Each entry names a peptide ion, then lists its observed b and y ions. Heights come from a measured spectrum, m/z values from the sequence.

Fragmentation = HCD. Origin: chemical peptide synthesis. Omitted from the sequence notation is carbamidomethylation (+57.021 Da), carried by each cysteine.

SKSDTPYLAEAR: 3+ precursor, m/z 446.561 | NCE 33
#1 175.119/24 [y1]
#2 216.134/5 [b2]
#3 246.156/23 [y2]
#4 308.650/5 [b6++]
#5 375.199/19 [y3]
#6 410.222/2 [y7++]
#7 418.193/4 [b4]
#8 446.236/100 [y4]
#9 519.241/17 [b5]
#10 559.320/42 [y5]
#11 616.294/7 [b6]
#12 722.383/10 [y6]
#13 779.357/11 [b7]
#14 819.436/2 [y7]

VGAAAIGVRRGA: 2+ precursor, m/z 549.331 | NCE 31
#1 157.097/52 [b2]
#2 228.134/100 [b3]
#3 299.171/69 [b4]
#4 303.178/50 [y3]
#5 308.188/12 [y6++]
#6 364.730/15 [y7++]
#7 370.208/85 [b5]
#8 400.248/21 [y8++]
#9 435.767/31 [y9++]
#10 459.279/19 [y4]
#11 471.286/58 [y10++]
#12 483.293/29 [b6]
#13 499.796/100 [y11++]
#14 558.347/12 [y5]
#15 615.369/65 [y6]
#16 728.453/27 [y7]
#17 795.484/23 [b9]
#18 799.490/19 [y8]
#19 870.527/15 [y9]
#20 941.564/38 [y10]

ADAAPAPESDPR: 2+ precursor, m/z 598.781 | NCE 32
#1 175.119/2 [y1]
#2 187.071/10 [b2]
#3 258.108/63 [b3]
#4 272.172/100 [y2]
#5 329.146/9 [b4]
#6 350.667/8 [y6++]
#7 426.198/2 [b5]
#8 434.712/6 [y8++]
#9 470.230/1 [y9++]
#10 474.231/2 [y4]
#11 497.235/2 [b6]
#12 700.326/18 [y6]
#13 771.363/4 [y7]
#14 868.416/51 [y8]
#15 939.453/2 [y9]

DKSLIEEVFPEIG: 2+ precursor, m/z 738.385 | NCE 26
#1 189.123/40 [y2]
#2 244.129/5 [b2]
#3 318.166/3 [y3]
#4 331.161/1 [b3]
#5 415.219/100 [y4]
#6 444.245/6 [b4]
#7 457.745/2 [b8++]
#8 531.279/4 [b9++]
#9 557.329/18 [b5]
#10 562.287/33 [y5]
#11 579.806/7 [b10++]
#12 644.327/13 [b11++]
#13 661.356/2 [y6]
#14 686.372/9 [b6]
#15 700.869/6 [b12++]
#16 790.398/2 [y7]
#17 815.415/8 [b7]
#18 914.483/37 [b8]
#19 919.441/2 [y8]
#20 1061.551/75 [b9]
#21 1158.604/2 [b10]
#22 1287.647/55 [b11]

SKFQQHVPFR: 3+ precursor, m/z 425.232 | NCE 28
#1 175.119/10 [y1]
#2 210.124/4 [y3++]
#3 216.134/11 [b2]
#4 259.658/1 [y4++]
#5 322.187/2 [y2]
#6 328.187/4 [y5++]
#7 363.203/2 [b3]
#8 378.693/22 [b6++]
#9 392.217/2 [y6++]
#10 419.240/100 [y3]
#11 428.227/6 [b7++]
#12 456.246/3 [y7++]
#13 518.309/20 [y4]
#14 529.780/59 [y8++]
#15 593.828/5 [y9++]
#16 619.320/4 [b5]
#17 655.367/13 [y5]
#18 756.379/20 [b6]
#19 783.426/10 [y6]

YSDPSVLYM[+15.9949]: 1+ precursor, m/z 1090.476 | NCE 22
#1 166.053/6 [y1]
#2 329.117/9 [y2]
#3 366.130/1 [b3]
#4 442.201/29 [y3]
#5 541.269/9 [y4]
#6 550.214/2 [b5]
#7 649.283/56 [b6]
#8 725.354/56 [y6]
#9 762.367/100 [b7]
#10 840.381/15 [y7]
#11 925.430/69 [b8]

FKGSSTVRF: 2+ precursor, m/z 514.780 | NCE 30
#1 166.086/3 [y1]
#2 276.171/17 [b2]
#3 333.192/2 [b3]
#4 432.240/4 [b8++]
#5 441.246/38 [y8++]
#6 522.303/2 [y4]
#7 609.336/5 [y5]
#8 696.367/10 [y6]
#9 707.372/1 [b7]
#10 753.389/100 [y7]
#11 881.484/3 [y8]